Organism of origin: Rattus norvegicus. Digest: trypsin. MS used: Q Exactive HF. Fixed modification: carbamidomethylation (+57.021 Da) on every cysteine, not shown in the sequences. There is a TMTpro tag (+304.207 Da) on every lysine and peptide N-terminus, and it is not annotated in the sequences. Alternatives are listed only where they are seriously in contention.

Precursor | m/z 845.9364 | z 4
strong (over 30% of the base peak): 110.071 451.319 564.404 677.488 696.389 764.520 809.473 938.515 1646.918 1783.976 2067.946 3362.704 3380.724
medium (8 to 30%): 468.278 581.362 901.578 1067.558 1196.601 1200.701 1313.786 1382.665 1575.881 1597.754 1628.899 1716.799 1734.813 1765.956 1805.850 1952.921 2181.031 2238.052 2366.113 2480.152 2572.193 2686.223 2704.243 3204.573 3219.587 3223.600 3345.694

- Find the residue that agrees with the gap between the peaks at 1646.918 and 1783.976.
  A gap of 137.058 fits histidine (H), residue mass 137.059.

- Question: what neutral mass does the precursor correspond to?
  The calculation (m/z − 1.00728) × 4 returns 3379.716 Da.

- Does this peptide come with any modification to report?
  No modifications to list.

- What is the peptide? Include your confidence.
  YLDLEEEADNTHAFDLGQNHSIIK (confident, 99%)

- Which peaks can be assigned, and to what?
  110.071	immonium H
451.319	y1
468.278	b1
564.404	y2
581.362	b2
677.488	y3
696.389	b3
764.520	y4
809.473	b4
901.578	y5
938.515	b5
1067.558	b6
1196.601	b7
1200.701	y8
1313.786	y9
1382.665	b9
1575.881	y11
1597.754	b11
1628.899	y12-H2O
1646.918	y12
1716.799	b12-H2O
1734.813	b12
1765.956	y13-H2O
1783.976	y13
1805.850	b13
1952.921	b14
2067.946	b15
2181.031	b16
2238.052	b17
2366.113	b18
2480.152	b19
2686.223	b21-H2O
2704.243	b21
3380.724	p

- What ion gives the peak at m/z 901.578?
  That peak, m/z 901.578, is y5: the last 5 residues (HSIIK), charge 1+.